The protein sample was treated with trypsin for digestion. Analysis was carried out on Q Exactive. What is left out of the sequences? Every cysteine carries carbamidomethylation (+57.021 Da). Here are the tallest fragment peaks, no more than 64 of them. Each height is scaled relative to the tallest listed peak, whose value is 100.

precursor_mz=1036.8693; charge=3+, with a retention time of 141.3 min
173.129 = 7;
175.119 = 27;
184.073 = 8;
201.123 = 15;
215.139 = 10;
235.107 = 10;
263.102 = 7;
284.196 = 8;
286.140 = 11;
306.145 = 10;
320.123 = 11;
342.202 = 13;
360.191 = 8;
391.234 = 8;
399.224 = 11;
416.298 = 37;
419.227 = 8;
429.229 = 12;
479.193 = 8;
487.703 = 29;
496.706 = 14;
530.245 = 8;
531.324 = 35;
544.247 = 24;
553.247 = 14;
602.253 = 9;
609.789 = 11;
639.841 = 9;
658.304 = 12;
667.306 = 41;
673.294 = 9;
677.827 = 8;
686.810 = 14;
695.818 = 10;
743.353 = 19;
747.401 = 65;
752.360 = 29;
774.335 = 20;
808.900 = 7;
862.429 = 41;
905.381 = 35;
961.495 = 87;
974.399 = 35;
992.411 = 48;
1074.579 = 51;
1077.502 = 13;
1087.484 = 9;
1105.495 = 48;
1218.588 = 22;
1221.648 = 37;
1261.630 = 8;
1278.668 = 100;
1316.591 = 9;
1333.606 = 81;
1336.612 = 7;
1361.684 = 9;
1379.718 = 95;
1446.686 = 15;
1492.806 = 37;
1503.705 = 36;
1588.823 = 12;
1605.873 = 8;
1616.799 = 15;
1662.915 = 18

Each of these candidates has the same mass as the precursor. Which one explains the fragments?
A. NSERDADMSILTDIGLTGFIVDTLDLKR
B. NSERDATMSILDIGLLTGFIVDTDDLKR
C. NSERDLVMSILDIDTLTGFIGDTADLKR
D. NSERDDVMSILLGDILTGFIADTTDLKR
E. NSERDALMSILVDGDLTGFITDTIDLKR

Option B, NSERDATMSILDIGLLTGFIVDTDDLKR.

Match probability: 99%
Fragment assignments: 173.129 = int(SI-CO), 175.119 = y1+, 184.073 = b2-H2O+, 201.123 = int(SI), 215.139 = int(LT), 284.196 = int(IGL), 286.140 = int(DIG), 306.145 = int(TGF), 342.202 = int(ILD), 399.224 = int(LDIG), 416.298 = y3+, 419.227 = int(LTGF), 487.703 = b9-H2O++, 496.706 = b9++, 531.324 = y4+, 544.247 = b10-H2O++, 553.247 = b10++, 602.253 = b5+, 609.789 = b11++, 639.841 = y11++, 658.304 = b12-H2O++, 667.306 = b12++, 673.294 = b6+, 743.353 = b14-H2O++, 747.401 = y6+, 752.360 = b14++, 774.335 = b7+, 808.900 = b15++, 862.429 = y7+, 905.381 = b8+, 961.495 = y8+, 974.399 = b9-H2O+, 992.411 = b9+, 1074.579 = y9+, 1077.502 = a10+, 1087.484 = b10-H2O+, 1105.495 = b10+, 1218.588 = b11+, 1221.648 = y10+, 1278.668 = y11+, 1316.591 = b12-NH3+, 1333.606 = b12+, 1379.718 = y12+, 1446.686 = b13+, 1492.806 = y13+, 1503.705 = b14+, 1605.873 = y14+, 1616.799 = b15+, 1662.915 = y15+